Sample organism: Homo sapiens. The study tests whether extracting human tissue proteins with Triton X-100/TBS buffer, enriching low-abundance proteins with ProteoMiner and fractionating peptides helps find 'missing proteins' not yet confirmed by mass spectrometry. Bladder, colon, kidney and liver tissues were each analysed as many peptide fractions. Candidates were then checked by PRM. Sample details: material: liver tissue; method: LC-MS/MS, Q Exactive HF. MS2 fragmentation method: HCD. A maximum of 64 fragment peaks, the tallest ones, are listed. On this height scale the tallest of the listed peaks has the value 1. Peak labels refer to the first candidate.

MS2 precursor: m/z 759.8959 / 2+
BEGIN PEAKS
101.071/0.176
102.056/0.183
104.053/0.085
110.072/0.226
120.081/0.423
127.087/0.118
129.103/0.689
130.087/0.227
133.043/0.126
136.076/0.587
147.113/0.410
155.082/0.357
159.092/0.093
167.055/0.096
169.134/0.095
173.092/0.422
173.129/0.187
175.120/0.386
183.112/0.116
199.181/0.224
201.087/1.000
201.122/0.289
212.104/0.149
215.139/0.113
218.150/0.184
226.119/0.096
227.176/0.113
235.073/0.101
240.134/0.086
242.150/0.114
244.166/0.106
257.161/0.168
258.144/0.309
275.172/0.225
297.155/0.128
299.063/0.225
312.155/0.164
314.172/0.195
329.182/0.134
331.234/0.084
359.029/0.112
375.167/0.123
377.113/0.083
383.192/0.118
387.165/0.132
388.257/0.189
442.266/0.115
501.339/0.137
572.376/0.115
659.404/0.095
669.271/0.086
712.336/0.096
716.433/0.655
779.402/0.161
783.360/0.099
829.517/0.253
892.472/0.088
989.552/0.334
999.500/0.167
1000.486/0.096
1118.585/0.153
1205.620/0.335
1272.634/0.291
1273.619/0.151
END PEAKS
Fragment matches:
ion	m/z
b2	201.087
y1-18	129.103
y7	716.433
a2	173.092
y1	147.113
y11	1205.620
y9	989.552
y2-17	258.144
y8	829.517
y1-17	130.087
y2	275.172
b3	314.172
y3	388.257
immonium E	102.056
immonium Q	101.071
y2-18	257.161
y10	1118.585
y4	501.339
internal-IGSA	329.182
immonium C(cam)	133.043
b4-18	383.192
y5	572.376
y6	659.404
internal-SEC[Carbamidomethyl]	377.113
Proposed sequence: AELSEC[Carbamidomethyl]IGSALIQK
Estimated confidence: confident, 99%
PTMs: carbamidomethylation on C6
Calculated monoisotopic mass: 1517.7759 Da
Mass error: +0.9 ppm
Matched intensity: 50%
Bonds covered: 12 of 13
From protein: Long-chain-fatty-acid--CoA ligase 1 (ACSL1, P33121)
Residues: 127-140
Precursor neutral mass: 1517.777 Da
Order taken from the database: A1-E2